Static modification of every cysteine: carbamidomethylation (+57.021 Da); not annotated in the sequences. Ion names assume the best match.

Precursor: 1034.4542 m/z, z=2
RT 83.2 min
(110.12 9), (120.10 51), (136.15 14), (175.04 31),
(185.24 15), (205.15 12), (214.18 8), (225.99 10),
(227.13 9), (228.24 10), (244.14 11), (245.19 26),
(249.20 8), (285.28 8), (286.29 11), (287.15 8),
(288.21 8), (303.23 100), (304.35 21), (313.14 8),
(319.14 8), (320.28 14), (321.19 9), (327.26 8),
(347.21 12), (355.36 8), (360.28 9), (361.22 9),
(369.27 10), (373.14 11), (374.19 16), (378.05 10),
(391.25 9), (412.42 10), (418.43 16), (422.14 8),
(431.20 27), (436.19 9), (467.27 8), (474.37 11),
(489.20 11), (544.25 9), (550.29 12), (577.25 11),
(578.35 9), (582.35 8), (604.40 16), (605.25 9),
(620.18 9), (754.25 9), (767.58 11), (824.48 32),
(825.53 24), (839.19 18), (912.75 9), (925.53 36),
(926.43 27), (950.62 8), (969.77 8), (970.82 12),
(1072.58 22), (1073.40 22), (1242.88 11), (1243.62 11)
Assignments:
175.04	y(1) +R
303.23	y(2) +K
418.43	y(3) +D
604.40	y(5) +DA
767.58	y(6) +Y
824.48	y(7) +G
925.53	y(8) +T
1072.58	y(9) +F
839.19	y(15)^2+
912.75	y(16)^2+ +F
245.19	b(2) +ED
285.28	y(2)-18
286.29	y(2)-17
374.19	b(3)-18
431.20	b(4)-18
120.10	Imm-F
136.15	Imm-Y
Top candidate: EDFGFDDGLFTGYDADKR
Est. probability: 99%
Modifications: none
Chemical formula: C92H126N22O33
Share of listed intensity explained: 47%
Backbone bonds with an ion: 10 of 17
Observed mass: 2066.894 Da
Residues the ladder does not order: E1-D2, G4-L9, D14-A15

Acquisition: Organism of origin: Salmonella phage SPN3US. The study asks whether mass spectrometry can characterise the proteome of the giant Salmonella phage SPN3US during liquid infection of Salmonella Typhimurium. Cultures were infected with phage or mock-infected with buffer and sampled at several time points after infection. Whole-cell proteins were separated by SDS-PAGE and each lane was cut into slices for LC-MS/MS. The sample: material: cells; medium: M9CA medium with glucose. Proteolysis was carried out with trypsin. Instrument | Orbitrap Fusion Lumos. MS2 resolution: low (0.5 m/z tolerance).